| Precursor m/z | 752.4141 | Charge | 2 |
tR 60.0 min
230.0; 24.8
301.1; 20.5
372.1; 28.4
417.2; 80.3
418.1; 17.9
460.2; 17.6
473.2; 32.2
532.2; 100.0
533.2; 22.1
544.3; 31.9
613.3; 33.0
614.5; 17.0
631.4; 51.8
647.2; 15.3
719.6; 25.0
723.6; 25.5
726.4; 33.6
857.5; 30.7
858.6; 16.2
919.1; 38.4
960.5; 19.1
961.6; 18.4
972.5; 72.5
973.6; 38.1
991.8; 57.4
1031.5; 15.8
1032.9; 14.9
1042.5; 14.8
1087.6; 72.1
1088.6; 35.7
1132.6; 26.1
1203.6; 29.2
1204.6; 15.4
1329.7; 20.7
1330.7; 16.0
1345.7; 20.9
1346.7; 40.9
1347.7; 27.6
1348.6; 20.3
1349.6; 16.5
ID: [TMT6plex]-AATASLIDDLER
Reliability: 99%
Lower-ranked matches: n/a
Chemical formula: C61[13C]4H111N16[15N]O23; Calculated mass: 1502.8143 Da; Mass error: -0.5 ppm; Cleavages seen: 9 of 11; Protein match: CCT-theta (PECAL_6P10660, A0A8J2T2J6); Neutral mass: 1502.814 Da; Residues the ladder does not order: L10-E11
Identified fragments: 532.2 [y4] | 417.2 [y3] | 972.5 [b8] | 1087.6 [b9] | 631.4 [b5] | 973.6 [b8 13C] | 1088.6 [b9 13C] | 726.4 [b6-18] | 613.3 [b5-18] | 473.2 [b3] | 544.3 [b4] | 857.5 [b7] | 1203.6 [y11] | 372.1 [b2] | 1132.6 [y10] | 533.2 [y4 13C] | 1329.7 [b11] | 301.1 [b1] | 960.5 [y8] | 418.1 [y3 13C] | 858.6 [b7 13C] | 1330.7 [b11 13C] | 1031.5 [y9] | 1204.6 [y11 13C] | 647.2 [y5]

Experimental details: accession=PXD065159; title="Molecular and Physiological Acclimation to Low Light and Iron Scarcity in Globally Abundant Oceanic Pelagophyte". The sample originates from Pelagomonas calceolata. The sample: strain: CCMP1756; material: cells; medium: Aquil synthetic seawater; mixed conditions: iron replete, deplete and resupply at high and low light, day and night, plus pooled reference; fraction: 3. enzyme=trypsin. The spectra come from LTQ Orbitrap Velos, and fragmentation was by CID. Fragment tolerance: 0.5 m/z.